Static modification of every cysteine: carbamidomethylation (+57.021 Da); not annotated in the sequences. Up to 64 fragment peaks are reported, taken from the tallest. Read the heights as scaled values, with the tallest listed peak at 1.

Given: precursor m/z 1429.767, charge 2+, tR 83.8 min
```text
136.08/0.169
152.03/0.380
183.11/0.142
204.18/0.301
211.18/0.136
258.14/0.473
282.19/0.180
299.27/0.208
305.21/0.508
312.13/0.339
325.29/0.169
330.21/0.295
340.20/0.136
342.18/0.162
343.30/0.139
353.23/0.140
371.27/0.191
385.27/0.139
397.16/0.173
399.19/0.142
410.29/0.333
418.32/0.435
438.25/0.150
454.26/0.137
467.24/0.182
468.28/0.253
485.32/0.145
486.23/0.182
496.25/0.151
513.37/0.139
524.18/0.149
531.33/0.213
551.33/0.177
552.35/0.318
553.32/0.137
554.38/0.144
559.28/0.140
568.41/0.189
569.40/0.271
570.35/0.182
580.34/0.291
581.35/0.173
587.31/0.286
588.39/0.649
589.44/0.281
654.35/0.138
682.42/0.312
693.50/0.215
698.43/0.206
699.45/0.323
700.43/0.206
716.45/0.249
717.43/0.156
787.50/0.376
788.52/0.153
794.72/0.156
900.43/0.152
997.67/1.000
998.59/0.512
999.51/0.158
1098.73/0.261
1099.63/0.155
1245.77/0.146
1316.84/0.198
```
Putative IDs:
#1 SGLLDTLQNNGVGCIAFTPLAQGLLTGK | 0.90
Calculated monoisotopic mass: 2857.5008 Da; Matched intensity: 56%; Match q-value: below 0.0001; Protein match: L-glyceraldehyde 3-phosphate reductase (gpr, Q8X529); Precursor neutral mass: 2857.519 Da; Residues the ladder does not order: S1-L3, Q8-I15, P19-L20, G27-K28
Assignments: y2 +GK at 204.18 | y3 +T at 305.21 | y4 +L at 418.32 | y5 +L at 531.33 | y6 +G at 588.39 | y7 +Q at 716.45 | y8 +A at 787.50 | y10 +PL at 997.67 | y11 +T at 1098.73 | y12 +F at 1245.77 | y13 +A at 1316.84 | b3 +SGL at 258.14 | b4 +L at 371.27 | b5 +D at 486.23 | b6 +T at 587.31 | b7 +L at 700.43 | y5-H2O at 513.37 | y7-H2O at 698.43 | y7-NH3 at 699.45 | b4-H2O at 353.23 | b5-H2O at 468.28 | b6-H2O at 569.40 | b7-H2O at 682.42 | a6 at 559.28 | y6 M+1 at 589.44 | y8 M+1 at 788.52 | y10 M+1 at 998.59 | y11 M+1 at 1099.63

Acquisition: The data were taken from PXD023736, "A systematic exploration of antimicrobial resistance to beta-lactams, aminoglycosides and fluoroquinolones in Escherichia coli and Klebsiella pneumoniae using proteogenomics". The sample was taken from Escherichia coli. Clinical Escherichia coli and Klebsiella pneumoniae isolates were profiled by whole genome sequencing, broth microdilution susceptibility testing and shotgun proteomics to see which antimicrobial resistance proteins can be detected by LC-MS/MS and explain resistance to beta-lactams, aminoglycosides and fluoroquinolones. Protein abundances, including porins, were compared between resistant and susceptible isolates. Recorded for this sample: material: cell pellet; medium: Mueller-Hinton II broth; time: overnight culture. The digestion used trypsin. Measured on Orbitrap Fusion Lumos (HCD). The fragment scans are low resolution (about ±0.5 m/z).